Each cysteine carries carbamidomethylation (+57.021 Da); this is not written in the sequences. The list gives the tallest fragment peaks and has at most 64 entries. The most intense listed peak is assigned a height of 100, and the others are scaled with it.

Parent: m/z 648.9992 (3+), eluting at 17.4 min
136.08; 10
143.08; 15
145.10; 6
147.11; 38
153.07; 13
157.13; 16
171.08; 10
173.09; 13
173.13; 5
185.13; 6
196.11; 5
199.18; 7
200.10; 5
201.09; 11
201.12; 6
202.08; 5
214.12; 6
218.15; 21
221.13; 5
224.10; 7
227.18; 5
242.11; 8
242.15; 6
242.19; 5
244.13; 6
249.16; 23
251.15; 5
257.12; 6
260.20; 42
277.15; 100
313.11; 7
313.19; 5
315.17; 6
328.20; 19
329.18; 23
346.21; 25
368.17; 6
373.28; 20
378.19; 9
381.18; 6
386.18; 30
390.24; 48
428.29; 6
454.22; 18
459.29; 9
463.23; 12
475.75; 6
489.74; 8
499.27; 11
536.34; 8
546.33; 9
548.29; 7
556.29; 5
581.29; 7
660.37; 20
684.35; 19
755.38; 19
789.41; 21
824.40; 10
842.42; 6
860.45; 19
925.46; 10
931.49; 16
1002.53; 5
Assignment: TFHIGGAASTAAAENSIQAK
Reliability: confident
PTMs: none; Backbone bonds with an ion: 16 of 19; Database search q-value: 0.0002; Source protein: DNA-directed RNA polymerase subunit beta' (rpoC, A0A191W0Z3); Position in protein: 934-953; Precursor neutral mass: 1943.976 Da; Order not fixed by the main ion series: T1-H3, G6-A7
Fragment ions:
| m/z | ion |
|---|---|
| 143.08 | internal AA |
| 145.10 | internal TA-CO |
| 147.11 | y1 |
| 173.09 | internal TA |
| 200.10 | internal QA |
| 201.09 | internal AE |
| 201.12 | y2-NH3 |
| 202.08 | internal NS |
| 214.12 | internal AAA |
| 218.15 | y2 |
| 221.13 | a2 |
| 242.15 | internal IQ |
| 244.13 | internal TAA |
| 251.15 | internal HI |
| 257.12 | internal GGAA |
| 313.19 | internal IQA |
| 315.17 | internal NSI |
| 328.20 | y3-H2O |
| 329.18 | y3-NH3 |
| 346.21 | y3 |
| 368.17 | b3-H2O |
| 378.19 | b8++ |
| 386.18 | b3 |
| 459.29 | y4 |
| 463.23 | b10-H2O++ |
| 499.27 | b4 |
| 546.33 | y5 |
| 556.29 | b5 |
| 660.37 | y6 |
| 684.35 | b7 |
| 755.38 | b8 |
| 789.41 | y7 |
| 824.40 | b9-H2O |
| 842.42 | b9 |
| 860.45 | y8 |
| 925.46 | b10-H2O |
| 931.49 | y9 |
| 1002.53 | y10 |

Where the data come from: The specimen is from Vibrio anguillarum. Proteolysis: trypsin. Mass spectrometer Q Exactive, fragmentation HCD.